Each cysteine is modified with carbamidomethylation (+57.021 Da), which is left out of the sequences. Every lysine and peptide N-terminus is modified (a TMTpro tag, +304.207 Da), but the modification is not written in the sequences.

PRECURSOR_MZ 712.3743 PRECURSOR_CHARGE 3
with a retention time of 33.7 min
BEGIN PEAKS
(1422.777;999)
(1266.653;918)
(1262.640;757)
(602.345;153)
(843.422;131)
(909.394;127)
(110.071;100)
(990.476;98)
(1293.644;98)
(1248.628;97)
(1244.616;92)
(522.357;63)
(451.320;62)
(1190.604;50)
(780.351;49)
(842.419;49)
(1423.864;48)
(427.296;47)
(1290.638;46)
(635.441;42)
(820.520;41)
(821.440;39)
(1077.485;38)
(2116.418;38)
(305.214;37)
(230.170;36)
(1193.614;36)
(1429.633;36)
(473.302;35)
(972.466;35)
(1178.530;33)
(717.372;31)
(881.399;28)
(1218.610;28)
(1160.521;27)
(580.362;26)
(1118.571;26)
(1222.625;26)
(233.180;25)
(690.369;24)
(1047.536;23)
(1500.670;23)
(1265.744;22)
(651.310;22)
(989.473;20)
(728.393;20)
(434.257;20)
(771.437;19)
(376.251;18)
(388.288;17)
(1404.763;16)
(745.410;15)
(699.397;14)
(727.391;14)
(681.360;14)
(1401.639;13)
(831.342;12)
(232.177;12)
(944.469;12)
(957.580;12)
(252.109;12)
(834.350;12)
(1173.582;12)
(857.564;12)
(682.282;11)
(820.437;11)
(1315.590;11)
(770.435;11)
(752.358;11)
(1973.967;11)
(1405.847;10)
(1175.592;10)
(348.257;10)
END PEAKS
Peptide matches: {"EGCEEPATHNALAK": "probable, 90%"}
Modifications: only the fixed ones
Calculated monoisotopic mass: 2134.0974 Da
Precursor error: +1.7 ppm
Matched intensity: 16%
Bonds covered: 11 of 13
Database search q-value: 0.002
From protein: Clathrin heavy chain 1 (Cltc, P11442)
Location: 868-881
Protein's organism: Rattus norvegicus
Termini: one end was not made by the enzyme
Order not fixed by the main ion series: G2-C3, P6-A7
What each peak is:
imm H 110.071
whole tag 305.214
b1 434.257
y1 451.320
y2 522.357
y3 635.441
b3 651.310
a4 752.358
b4 780.351
y5 820.520
y13-H2O^2 842.419
a5 881.399
b5 909.394
y6 957.580
b7 1077.485
b8-H2O 1160.521
b8 1178.530
b9 1315.590
a10 1401.639
b10 1429.633
b11 1500.670

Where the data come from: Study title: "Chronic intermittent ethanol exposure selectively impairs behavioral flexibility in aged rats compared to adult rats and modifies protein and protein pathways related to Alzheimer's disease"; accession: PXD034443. Organism of origin: Rattus norvegicus. Experimental condition: material: hippocampus; time: aged (70 weeks old at start); tmt mix: ethanol gavage and water gavage rats; fraction: 15. Digestion: trypsin. For these measurements the instrument was Q Exactive HF.